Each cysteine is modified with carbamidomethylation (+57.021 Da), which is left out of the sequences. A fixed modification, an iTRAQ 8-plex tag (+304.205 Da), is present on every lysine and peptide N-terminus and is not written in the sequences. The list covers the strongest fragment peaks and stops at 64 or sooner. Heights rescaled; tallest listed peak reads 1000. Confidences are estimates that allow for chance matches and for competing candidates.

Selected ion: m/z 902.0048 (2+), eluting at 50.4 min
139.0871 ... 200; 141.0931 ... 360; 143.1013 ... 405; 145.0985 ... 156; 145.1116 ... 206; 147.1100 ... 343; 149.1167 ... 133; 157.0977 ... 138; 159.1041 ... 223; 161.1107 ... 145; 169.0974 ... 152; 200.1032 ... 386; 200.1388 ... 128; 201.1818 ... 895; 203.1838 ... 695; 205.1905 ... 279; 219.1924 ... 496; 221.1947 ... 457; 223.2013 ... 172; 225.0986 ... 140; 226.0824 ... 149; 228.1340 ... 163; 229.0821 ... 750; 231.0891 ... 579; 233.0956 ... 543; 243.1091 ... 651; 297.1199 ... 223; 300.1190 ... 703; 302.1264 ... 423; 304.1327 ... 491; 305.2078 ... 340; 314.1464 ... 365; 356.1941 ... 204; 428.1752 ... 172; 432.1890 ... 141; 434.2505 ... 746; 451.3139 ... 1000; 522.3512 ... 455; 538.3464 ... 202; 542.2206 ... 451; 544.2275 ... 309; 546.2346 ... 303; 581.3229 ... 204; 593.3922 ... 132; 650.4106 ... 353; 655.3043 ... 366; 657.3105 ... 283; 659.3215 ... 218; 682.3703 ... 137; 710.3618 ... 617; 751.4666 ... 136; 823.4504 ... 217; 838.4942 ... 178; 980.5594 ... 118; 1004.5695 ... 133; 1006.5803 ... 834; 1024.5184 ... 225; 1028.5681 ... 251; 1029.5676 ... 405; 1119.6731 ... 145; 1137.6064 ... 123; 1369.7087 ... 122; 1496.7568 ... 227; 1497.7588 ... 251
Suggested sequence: EFEISNLQSK (confidence 0.50); else EFELSNLQSK (confidence 0.50)
The sequence fits with Ile and with Leu.
Explained peaks (top candidate):
139.0871 ... 200 ?; 141.0931 ... 360 ?; 143.1013 ... 405 ?; 145.0985 ... 156 ?; 145.1116 ... 206 ?; 147.1100 ... 343 ?; 149.1167 ... 133 ?; 157.0977 ... 138 ?; 159.1041 ... 223 ?; 161.1107 ... 145 ?; 169.0974 ... 152 ?; 200.1032 ... 386 ?; 200.1388 ... 128 ?; 201.1818 ... 895 ?; 203.1838 ... 695 ?; 205.1905 ... 279 ?; 219.1924 ... 496 ?; 221.1947 ... 457 ?; 223.2013 ... 172 ?; 225.0986 ... 140 ?; 226.0824 ... 149 ?; 228.1340 ... 163 ?; 229.0821 ... 750 ?; 231.0891 ... 579 ?; 233.0956 ... 543 ?; 243.1091 ... 651 ?; 297.1199 ... 223 ?; 300.1190 ... 703 ?; 302.1264 ... 423 ?; 304.1327 ... 491 ?; 305.2078 ... 340 ?; 314.1464 ... 365 ?; 356.1941 ... 204 ?; 428.1752 ... 172 ?; 432.1890 ... 141 ?; 434.2505 ... 746 b1; 451.3139 ... 1000 y1; 522.3512 ... 455 ?; 538.3464 ... 202 y2; 542.2206 ... 451 ?; 544.2275 ... 309 ?; 546.2346 ... 303 ?; 581.3229 ... 204 b2; 593.3922 ... 132 ?; 650.4106 ... 353 ?; 655.3043 ... 366 ?; 657.3105 ... 283 ?; 659.3215 ... 218 ?; 682.3703 ... 137 a3; 710.3618 ... 617 b3; 751.4666 ... 136 ?; 823.4504 ... 217 b4; 838.4942 ... 178 ?; 980.5594 ... 118 y6; 1004.5695 ... 133 ?; 1006.5803 ... 834 ?; 1024.5184 ... 225 b6; 1028.5681 ... 251 ?; 1029.5676 ... 405 ?; 1119.6731 ... 145 ?; 1137.6064 ... 123 b7; 1369.7087 ... 122 ?; 1496.7568 ... 227 ?; 1497.7588 ... 251 ?

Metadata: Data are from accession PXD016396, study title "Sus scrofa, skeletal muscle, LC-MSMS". Species: Sus scrofa domesticus. Protease: trypsin. Run on Orbitrap Fusion, fragmented with HCD.